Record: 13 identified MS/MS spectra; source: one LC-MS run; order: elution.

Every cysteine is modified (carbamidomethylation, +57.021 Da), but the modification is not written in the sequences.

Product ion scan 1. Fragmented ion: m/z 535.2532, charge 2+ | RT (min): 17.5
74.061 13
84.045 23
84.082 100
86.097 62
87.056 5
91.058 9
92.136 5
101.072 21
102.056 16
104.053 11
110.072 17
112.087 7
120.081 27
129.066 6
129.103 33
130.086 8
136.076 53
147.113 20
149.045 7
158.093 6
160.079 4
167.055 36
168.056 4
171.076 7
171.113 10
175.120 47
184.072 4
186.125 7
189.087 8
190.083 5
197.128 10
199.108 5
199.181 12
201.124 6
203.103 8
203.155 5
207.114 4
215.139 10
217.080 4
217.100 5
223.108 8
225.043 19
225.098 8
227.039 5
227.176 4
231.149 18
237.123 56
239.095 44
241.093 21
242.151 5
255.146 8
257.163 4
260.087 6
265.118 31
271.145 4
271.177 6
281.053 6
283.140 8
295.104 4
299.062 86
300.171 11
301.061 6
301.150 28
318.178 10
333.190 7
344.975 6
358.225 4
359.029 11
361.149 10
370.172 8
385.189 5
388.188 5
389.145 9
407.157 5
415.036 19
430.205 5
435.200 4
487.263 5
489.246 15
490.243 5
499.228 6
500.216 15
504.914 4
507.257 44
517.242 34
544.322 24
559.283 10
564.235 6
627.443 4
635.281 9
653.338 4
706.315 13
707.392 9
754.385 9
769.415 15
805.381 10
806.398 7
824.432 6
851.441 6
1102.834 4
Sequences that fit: {"TYVAAMDNGK": "near certain"}
Mods: none | Matched intensity: 29%
Ions assigned: 74.061 a1; 84.082 imm K-NH3; 87.056 imm N; 104.053 imm M; 129.103 y1-H2O; 130.086 y1-NH3; 136.076 imm Y; 147.113 y1; 186.125 y2-H2O; 237.123 a2; 265.118 b2; 301.150 y3-NH3; 318.178 y3; 564.235 y5; 635.281 y6; 706.315 y7; 805.381 y8

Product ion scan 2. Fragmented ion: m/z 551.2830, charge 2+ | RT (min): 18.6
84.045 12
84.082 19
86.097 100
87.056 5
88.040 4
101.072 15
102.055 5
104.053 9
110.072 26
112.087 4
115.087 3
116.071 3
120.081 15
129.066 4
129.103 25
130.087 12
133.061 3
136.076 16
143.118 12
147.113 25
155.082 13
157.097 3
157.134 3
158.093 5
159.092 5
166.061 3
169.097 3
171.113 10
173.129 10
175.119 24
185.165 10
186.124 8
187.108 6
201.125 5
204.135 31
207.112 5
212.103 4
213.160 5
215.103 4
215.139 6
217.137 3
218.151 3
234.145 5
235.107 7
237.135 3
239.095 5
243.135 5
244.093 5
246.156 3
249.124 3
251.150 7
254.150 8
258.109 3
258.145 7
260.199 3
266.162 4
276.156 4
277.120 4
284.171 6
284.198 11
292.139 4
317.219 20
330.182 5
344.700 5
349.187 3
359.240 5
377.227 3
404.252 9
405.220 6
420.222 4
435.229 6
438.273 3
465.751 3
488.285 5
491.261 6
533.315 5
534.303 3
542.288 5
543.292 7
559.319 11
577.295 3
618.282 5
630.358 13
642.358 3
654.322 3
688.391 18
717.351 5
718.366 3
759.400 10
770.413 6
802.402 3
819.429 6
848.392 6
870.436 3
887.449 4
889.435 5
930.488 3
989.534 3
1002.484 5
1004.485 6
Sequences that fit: {"VDQEAAELAR": "near certain"}
Mods: none | Matched intensity: 31%
Ions assigned: 84.045 imm E-H2O; 86.097 imm L/I; 88.040 imm D; 101.072 imm Q; 102.055 imm E; 112.087 imm R-NH3; 158.093 y1-NH3; 175.119 y1; 187.108 a2; 215.103 b2; 246.156 y2; 359.240 y3; 435.229 y8-H2O^2; 488.285 y4; 542.288 y5-NH3; 559.319 y5; 630.358 y6; 759.400 y7; 870.436 y8-NH3; 887.449 y8; 1002.484 y9

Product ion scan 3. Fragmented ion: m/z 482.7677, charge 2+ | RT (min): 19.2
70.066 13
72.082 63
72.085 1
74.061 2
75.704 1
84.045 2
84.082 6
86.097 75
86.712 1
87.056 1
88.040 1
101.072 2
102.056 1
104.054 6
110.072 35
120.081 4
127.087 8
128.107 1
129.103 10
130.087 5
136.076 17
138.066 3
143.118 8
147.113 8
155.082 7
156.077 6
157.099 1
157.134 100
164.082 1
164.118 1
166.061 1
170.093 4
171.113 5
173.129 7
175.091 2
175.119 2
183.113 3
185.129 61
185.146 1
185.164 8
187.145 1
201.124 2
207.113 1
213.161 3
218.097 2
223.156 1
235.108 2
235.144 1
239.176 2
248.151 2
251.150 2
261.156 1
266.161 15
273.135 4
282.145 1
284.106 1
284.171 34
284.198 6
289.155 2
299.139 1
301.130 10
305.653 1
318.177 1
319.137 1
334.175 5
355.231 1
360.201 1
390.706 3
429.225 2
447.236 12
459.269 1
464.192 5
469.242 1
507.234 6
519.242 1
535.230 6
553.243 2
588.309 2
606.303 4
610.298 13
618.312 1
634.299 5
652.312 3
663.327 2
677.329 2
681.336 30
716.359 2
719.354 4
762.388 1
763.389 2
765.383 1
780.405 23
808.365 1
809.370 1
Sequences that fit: {"ALVAYYHK": "near certain"}
Mods: none | Matched intensity: 79%
Ions assigned: 72.082 imm V; 84.082 imm K-NH3; 86.097 imm L/I; 110.072 imm H; 129.103 y1-H2O; 130.087 y1-NH3; 136.076 imm Y; 143.118 internal-VA-CO; 147.113 y1; 157.134 a2; 171.113 internal-VA; 185.129 b2; 185.164 internal-LV-CO; 207.113 internal-AY-CO; 213.161 internal-LV; 235.108 internal-AY; 266.161 y2-H2O; 273.135 internal-YH-CO; 284.171 y2; 284.198 b3; 301.130 internal-YH; 305.653 y4^2; 334.175 internal-VAY; 355.231 b4; 390.706 y6^2; 429.225 y3-H2O; 447.236 y3; 464.192 internal-YYH; 535.230 internal-AYYH; 610.298 y4; 681.336 y5; 780.405 y6

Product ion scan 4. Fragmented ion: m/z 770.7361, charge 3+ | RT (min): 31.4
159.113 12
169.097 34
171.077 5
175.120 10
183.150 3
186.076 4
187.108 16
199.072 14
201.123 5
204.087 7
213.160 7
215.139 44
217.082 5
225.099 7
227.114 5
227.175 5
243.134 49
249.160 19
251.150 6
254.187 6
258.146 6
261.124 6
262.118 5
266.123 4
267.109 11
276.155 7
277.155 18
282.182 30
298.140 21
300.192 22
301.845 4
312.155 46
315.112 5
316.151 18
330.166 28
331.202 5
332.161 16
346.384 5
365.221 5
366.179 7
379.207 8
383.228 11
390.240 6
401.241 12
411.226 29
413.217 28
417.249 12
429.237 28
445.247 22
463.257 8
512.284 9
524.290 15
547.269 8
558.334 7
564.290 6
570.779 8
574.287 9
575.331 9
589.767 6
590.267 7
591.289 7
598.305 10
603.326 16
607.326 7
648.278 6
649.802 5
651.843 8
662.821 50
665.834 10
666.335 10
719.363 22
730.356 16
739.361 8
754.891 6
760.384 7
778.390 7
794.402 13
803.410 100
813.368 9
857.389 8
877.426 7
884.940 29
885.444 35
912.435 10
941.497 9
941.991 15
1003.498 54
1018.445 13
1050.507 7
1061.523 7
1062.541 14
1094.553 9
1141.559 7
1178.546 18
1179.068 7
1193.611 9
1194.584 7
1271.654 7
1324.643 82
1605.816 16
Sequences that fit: {"IESVLYPALPSHPQHEVHEK": "near certain"}
Mods: none | Matched intensity: 72%
Ions assigned: 159.113 internal-SV-CO; 169.097 internal-PA; 187.108 internal-SV; 199.072 internal-ES-H2O; 213.160 internal-VL; 215.139 a2; 217.082 internal-ES; 225.099 internal-SH; 243.134 b2; 249.160 internal-LY-CO; 258.146 y2-H2O; 261.124 internal-YP; 266.123 internal-QH; 267.109 internal-HE; 276.155 y2; 277.155 internal-LY; 282.182 internal-PAL; 298.140 internal-ESV-H2O; 300.192 internal-SVL; 312.155 b3-H2O; 316.151 internal-ESV; 330.166 b3; 332.161 internal-YPA; 366.179 internal-HEV; 401.241 a4; 411.226 b4-H2O; 413.217 y3; 429.237 b4; 445.247 internal-LYPA; 463.257 internal-SVLY; 512.284 y4; 570.779 y9^2; 591.289 internal-PQHEV; 603.326 internal-PALPSH; 662.821 y11^2; 719.363 y12^2; 754.891 y13^2; 760.384 y6-H2O; 778.390 y6; 794.402 y14-H2O^2; 803.410 y14^2; 884.940 y15^2; 885.444 y15^2+i; 941.497 y16^2; 941.991 y16^2+i; 1003.498 y8; 1324.643 y11; 1605.816 y14

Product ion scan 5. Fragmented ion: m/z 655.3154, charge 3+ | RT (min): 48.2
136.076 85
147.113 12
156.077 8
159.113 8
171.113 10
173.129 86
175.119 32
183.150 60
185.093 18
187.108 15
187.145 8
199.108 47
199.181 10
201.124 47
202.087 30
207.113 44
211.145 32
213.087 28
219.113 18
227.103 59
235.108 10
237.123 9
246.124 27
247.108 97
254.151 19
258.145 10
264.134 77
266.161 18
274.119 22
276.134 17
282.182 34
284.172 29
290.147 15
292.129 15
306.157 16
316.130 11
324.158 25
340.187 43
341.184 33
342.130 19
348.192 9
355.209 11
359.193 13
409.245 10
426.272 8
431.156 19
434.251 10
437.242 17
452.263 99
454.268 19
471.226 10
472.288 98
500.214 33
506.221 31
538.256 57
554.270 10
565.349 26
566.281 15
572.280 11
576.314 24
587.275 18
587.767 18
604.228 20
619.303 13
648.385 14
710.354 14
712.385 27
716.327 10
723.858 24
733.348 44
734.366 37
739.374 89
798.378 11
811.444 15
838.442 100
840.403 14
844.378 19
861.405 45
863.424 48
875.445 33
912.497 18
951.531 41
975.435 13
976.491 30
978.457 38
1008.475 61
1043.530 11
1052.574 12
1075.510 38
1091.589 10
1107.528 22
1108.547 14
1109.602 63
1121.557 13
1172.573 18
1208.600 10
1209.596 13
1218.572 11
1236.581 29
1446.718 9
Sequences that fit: {"QYPEPIEMTYM[Oxidation]LPAHK": "near certain"}
Mods: oxidation on M11 | Matched intensity: 32%
Ions assigned: 136.076 imm Y; 147.113 y1; 264.134 a2; 266.161 y2-H2O; 274.119 b2-H2O; 282.182 internal-LPA; 284.172 y2; 292.129 b2; 306.157 internal-PAH; 324.158 internal-PEP; 340.187 internal-EPI; 355.209 y3; 434.251 y4-H2O; 437.242 internal-PEPI; 452.263 y4; 471.226 internal-PIEM; 500.214 b4-H2O; 554.270 y9^2; 565.349 y5; 566.281 internal-PEPIE; 572.280 internal-PIEMT; 648.385 y6-CH4SO; 710.354 b6-H2O; 712.385 y6; 723.858 y12^2; 811.444 y7-CH4SO; 875.445 y7; 912.497 y8-CH4SO; 976.491 y8; 1043.530 y9-CH4SO; 1107.528 y9; 1172.573 y10-CH4SO; 1218.572 y10-H2O; 1236.581 y10; 1446.718 y12
Further peaks fit a co-eluting peptide: SLGTIVYNTVSR/2 at m/z 655.36, with 175.119 y1; 201.124 b2; 258.145 b3; 359.193 b4; 576.314 y5; 739.374 y6; 838.442 y7; 951.531 y8; 1052.574 y9; 1109.602 y10

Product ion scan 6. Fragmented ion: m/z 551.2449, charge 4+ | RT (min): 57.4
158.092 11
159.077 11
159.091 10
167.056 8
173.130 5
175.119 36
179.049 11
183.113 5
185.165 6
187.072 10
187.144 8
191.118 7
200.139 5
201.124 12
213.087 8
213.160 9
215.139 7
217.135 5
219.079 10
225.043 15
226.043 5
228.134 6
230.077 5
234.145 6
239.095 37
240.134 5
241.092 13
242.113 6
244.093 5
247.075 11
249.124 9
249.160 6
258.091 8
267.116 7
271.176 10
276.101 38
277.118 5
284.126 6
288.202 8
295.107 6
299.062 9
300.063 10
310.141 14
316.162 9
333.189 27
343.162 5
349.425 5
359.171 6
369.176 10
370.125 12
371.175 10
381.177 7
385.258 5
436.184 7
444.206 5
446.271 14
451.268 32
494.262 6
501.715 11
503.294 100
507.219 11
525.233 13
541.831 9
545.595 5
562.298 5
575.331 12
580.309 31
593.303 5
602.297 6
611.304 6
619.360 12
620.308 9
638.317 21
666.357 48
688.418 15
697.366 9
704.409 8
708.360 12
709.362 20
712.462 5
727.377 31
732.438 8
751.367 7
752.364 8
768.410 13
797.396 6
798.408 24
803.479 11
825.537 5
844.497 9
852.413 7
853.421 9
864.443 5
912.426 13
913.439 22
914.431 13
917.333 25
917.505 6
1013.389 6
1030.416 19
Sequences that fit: {"YGNHGCNGGLMDQAFEYIR": "very likely"}
Mods: only the fixed ones | Matched intensity: 22%
Ions assigned: 158.092 y1-NH3; 175.119 y1; 228.134 internal-GGL; 271.176 y2-NH3; 288.202 y2; 451.268 y3; 562.298 y4-H2O; 580.309 y4; 709.362 y5-H2O; 727.377 y5; 798.408 y6; 917.333 b9; 1013.389 b10-NH3; 1030.416 b10
Further peaks fit a co-eluting peptide: SGPPDALVDMYGISAR/3 at m/z 550.27, with 242.113 b3; 333.189 y3; 446.271 y4; 503.294 y5; 525.233 b6; 638.317 b7; 666.357 y6; 797.396 y7; 852.413 b9; 912.426 y8

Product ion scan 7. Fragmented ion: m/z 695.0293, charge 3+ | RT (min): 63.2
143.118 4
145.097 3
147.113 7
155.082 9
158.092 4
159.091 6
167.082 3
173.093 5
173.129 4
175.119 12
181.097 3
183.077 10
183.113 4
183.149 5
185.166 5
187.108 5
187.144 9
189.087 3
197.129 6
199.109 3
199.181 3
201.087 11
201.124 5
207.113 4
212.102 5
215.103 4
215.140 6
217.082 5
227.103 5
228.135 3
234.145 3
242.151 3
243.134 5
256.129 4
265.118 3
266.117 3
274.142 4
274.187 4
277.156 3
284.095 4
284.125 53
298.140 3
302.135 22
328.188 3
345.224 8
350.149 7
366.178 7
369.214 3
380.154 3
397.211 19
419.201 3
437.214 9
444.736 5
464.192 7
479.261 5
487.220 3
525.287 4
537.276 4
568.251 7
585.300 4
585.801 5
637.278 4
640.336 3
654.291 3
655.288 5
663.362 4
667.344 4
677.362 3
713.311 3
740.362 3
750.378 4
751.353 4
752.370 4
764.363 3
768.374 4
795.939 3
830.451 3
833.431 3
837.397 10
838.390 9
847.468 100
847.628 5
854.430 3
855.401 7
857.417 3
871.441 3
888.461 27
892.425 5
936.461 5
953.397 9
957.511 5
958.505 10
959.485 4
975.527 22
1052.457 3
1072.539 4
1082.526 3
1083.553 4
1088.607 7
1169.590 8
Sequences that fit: {"DLHAMSLSVQLPNGQTLMK": "near certain"}
Mods: none | Matched intensity: 20%
Ions assigned: 147.113 y1; 201.124 a2; 366.178 b3; 419.201 b4-H2O; 437.214 b4; 444.736 y8^2; 568.251 b5; 637.278 b6-H2O; 655.288 b6; 677.362 y6; 768.374 b7; 837.397 b8-H2O; 855.401 b8; 871.441 y8-NH3; 888.461 y8; 936.461 b9-H2O; 975.527 y18-H2O^2; 1082.526 b10

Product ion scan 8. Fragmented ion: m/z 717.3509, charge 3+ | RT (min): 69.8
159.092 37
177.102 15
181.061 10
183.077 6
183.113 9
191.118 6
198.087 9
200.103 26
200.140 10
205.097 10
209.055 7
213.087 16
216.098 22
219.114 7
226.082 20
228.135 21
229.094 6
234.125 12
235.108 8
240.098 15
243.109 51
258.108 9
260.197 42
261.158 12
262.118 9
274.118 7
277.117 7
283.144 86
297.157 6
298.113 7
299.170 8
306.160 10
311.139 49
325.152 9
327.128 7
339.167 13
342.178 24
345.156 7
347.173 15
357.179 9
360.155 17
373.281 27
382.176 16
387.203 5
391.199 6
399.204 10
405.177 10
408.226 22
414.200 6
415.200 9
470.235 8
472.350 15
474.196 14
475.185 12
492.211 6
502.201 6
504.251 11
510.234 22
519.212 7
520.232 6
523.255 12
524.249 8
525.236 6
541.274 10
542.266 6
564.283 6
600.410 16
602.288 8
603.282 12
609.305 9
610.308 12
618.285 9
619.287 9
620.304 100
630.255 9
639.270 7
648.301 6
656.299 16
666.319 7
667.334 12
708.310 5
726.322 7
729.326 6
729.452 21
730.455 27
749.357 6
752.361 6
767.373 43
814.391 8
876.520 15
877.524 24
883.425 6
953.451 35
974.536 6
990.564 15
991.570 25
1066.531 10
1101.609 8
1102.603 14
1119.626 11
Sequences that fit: {"NQVQADINNSLWFPDFNK": "near certain"}
Mods: none | Matched intensity: 35%
Ions assigned: 159.092 imm W; 226.082 b2-NH3; 243.109 b2; 261.158 y2; 299.170 internal-VQA; 325.152 b3-NH3; 342.178 b3; 360.155 internal-FPD; 387.203 internal-SLW; 391.199 y3-NH3; 408.226 y3; 414.200 internal-VQAD; 470.235 b4; 474.196 internal-PDFN; 523.255 y4; 524.249 b5-NH3; 541.274 b5; 602.288 y5-H2O; 603.282 y5-NH3; 620.304 y5; 639.270 b6-NH3; 656.299 b6; 749.357 y6-H2O; 752.361 b7-NH3; 767.373 y6; 883.425 b8; 953.451 y7; 1066.531 y8
Further peaks fit a co-eluting peptide: YFAQVGFSQQNFEQVILK/3 at m/z 716.04, with 260.197 y2; 311.139 b2; 373.281 y3; 382.176 b3; 472.350 y4; 510.234 b4; 600.410 y5; 609.305 b5; 729.452 y6; 876.520 y7; 990.564 y8

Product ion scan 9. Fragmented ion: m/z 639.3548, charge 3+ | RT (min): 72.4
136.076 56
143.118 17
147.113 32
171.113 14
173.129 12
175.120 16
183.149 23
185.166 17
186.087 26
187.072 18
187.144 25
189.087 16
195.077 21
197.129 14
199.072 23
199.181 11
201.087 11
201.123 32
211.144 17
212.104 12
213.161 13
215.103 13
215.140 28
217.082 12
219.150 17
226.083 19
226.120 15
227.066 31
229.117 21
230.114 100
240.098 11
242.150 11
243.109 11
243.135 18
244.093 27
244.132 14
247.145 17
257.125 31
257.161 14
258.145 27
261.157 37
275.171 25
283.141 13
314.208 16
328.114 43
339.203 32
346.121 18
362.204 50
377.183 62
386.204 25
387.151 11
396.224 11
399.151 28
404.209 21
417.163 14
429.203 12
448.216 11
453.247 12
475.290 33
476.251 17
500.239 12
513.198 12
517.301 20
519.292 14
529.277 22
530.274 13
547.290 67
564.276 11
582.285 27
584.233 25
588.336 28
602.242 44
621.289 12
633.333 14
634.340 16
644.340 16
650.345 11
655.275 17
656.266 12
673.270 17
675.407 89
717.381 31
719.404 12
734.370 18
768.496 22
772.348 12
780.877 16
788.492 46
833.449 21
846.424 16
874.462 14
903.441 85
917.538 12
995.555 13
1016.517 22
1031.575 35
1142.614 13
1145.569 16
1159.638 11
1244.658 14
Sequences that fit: {"TQFVAPLQNEISLLTNK": "near certain"}
Mods: none | Matched intensity: 32%
Ions assigned: 147.113 y1; 212.104 b2-H2O; 230.114 b2; 244.132 y2-NH3; 261.157 y2; 314.208 internal-ISL; 339.203 internal-PLQ; 362.204 y3; 377.183 b3; 453.247 internal-PLQN; 475.290 y4; 476.251 b4; 519.292 a5; 529.277 b5-H2O; 547.290 b5; 644.340 b6; 675.407 y6; 788.492 y7; 917.538 y8; 1031.575 y9; 1142.614 y10-NH3; 1159.638 y10

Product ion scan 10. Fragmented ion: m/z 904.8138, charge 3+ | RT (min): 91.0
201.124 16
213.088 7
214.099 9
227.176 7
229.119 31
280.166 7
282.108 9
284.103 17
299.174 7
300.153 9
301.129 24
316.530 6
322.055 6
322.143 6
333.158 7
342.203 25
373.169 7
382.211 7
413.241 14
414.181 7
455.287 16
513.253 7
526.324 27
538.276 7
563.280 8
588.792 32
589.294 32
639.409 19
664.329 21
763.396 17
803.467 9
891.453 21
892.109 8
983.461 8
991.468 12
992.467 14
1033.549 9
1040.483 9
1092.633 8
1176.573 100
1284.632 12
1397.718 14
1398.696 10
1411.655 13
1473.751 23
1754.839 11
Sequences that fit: {"DILIAILDTGVDPSLPGMQVTTTGER": "very likely"}
Mods: none | Matched intensity: 63%
Ions assigned: 201.124 a2; 213.088 internal-DP; 227.176 internal-IL; 229.119 b2; 342.203 b3; 373.169 internal-DTGV; 413.241 internal-AILD; 414.181 internal-PGMQ; 455.287 b4; 513.253 internal-PGMQV; 526.324 b5; 563.280 y5; 588.792 y11^2; 589.294 y11^2+i; 639.409 b6; 664.329 y6; 763.396 y7; 891.453 y8; 1176.573 y11; 1473.751 y14

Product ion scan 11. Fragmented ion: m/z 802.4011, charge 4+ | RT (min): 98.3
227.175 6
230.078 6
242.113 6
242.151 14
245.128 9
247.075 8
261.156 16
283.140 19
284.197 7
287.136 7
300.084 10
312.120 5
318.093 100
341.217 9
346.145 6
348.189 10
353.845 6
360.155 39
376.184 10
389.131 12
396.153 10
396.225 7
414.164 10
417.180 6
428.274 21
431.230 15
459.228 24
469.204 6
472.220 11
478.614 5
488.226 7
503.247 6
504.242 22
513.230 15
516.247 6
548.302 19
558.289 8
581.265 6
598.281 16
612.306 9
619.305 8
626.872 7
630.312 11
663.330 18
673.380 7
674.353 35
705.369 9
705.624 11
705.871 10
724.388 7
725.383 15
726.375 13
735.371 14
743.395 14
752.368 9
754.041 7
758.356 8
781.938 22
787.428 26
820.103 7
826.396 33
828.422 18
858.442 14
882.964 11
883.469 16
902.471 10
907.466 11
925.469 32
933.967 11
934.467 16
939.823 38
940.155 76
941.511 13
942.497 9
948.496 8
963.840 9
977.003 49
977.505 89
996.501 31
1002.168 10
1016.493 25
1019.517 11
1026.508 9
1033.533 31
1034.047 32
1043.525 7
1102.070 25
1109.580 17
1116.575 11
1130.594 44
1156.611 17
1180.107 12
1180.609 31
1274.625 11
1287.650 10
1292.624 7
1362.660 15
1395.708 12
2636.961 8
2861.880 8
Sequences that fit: {"ESNTVVLPANLSDPGSMVSQALAVYDSLSNK": "very likely"}
Mods: none | Matched intensity: 20%
Ions assigned: 261.156 y2; 348.189 y3; 414.164 b4-H2O; 513.230 b5-H2O; 548.302 y5; 612.306 b6-H2O; 630.312 b6; 663.330 y6; 725.383 b7-H2O; 726.375 b7-NH3; 743.395 b7; 826.396 y7; 925.469 y8; 933.967 y18^2; 934.467 y18^2+i; 996.501 y9; 1109.580 y10; 1180.609 y11; 1395.708 y13
Further peaks fit a co-eluting peptide: LLGMGDIAGLVDMVNDIGIQDNK/3 at m/z 801.08, with 227.175 b2; 284.197 b3; 376.184 y3; 504.242 y4; 787.428 y7; 941.511 b10

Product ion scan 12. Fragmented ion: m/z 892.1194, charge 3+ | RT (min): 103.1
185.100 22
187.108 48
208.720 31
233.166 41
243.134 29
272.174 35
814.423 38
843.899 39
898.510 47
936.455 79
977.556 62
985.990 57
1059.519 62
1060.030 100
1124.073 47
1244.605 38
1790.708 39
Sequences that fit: {"SVLEQFVDEIGEESVDLIEDRPR": "very likely"}
Mods: none | Matched intensity: 66%
Ions assigned: 187.108 b2; 243.134 internal-LE; 272.174 y2; 814.423 y14^2; 898.510 y7; 936.455 y16^2; 985.990 y17^2; 1059.519 y18^2; 1060.030 y18^2+i; 1244.605 y21^2

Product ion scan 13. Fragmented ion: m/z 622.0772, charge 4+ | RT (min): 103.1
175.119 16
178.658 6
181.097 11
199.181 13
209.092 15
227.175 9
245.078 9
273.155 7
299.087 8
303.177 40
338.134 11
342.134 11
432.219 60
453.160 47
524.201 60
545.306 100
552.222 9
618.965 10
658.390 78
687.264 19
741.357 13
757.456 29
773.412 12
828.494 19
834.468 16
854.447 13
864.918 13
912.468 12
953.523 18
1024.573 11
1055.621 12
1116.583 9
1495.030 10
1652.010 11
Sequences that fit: {"EPEDAYLSQLFHQVAVLLEQR": "very likely"}
Mods: none | Matched intensity: 78%
Ions assigned: 175.119 y1; 199.181 internal-LL-CO; 209.092 b2-H2O; 227.175 internal-LL; 245.078 internal-ED; 273.155 y4^2; 303.177 y2; 338.134 b3-H2O; 432.219 y3; 453.160 b4-H2O; 524.201 b5-H2O; 545.306 y4; 658.390 y5; 687.264 b6-H2O; 757.456 y6; 828.494 y7; 834.468 y14^2; 864.918 b15^2; 1055.621 y9

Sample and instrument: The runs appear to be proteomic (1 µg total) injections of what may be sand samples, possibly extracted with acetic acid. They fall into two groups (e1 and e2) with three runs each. The proteins underwent trypsin digestion. The experiment used HCD for fragmentation.